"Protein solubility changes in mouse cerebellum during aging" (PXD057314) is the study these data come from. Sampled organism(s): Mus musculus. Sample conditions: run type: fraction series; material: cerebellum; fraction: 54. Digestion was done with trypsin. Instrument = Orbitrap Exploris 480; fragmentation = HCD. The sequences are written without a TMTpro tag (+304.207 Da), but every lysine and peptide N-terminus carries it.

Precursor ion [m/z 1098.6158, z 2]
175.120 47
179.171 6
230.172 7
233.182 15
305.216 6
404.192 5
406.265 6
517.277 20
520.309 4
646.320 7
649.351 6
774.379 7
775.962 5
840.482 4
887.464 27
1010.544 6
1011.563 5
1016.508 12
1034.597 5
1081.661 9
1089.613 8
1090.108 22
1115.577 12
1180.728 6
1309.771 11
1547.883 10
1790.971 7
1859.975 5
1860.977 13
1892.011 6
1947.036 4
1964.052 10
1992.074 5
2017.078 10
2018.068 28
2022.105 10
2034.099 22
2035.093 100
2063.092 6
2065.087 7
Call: TNEKVELQELNDR
How sure: high
Other candidates: -
Modifications: only the fixed ones
Share of listed intensity explained: 50%
Bond coverage: 11 of 12
Annotated peaks:
y1 +R: 175.120
y3 +ND: 404.192
y4 +L: 517.277
y5 +E: 646.320
y6 +Q: 774.379
y7 +L: 887.464
y8 +E: 1016.508
y9 +V: 1115.577
y10 +K: 1547.883
y12 +NE: 1790.971
b1 +T: 406.265
b2 +N: 520.309
b3 +E: 649.351
b4 +K: 1081.661
b5 +V: 1180.728
b6 +E: 1309.771
b8 2+ +LQ: 775.962
b9 2+ +E: 840.482
b12 +LND: 2022.105
b12 2+: 1011.563
precursor-H2O 2+: 1089.613
precursor-NH3 2+: 1090.108
cleaved tag: 305.216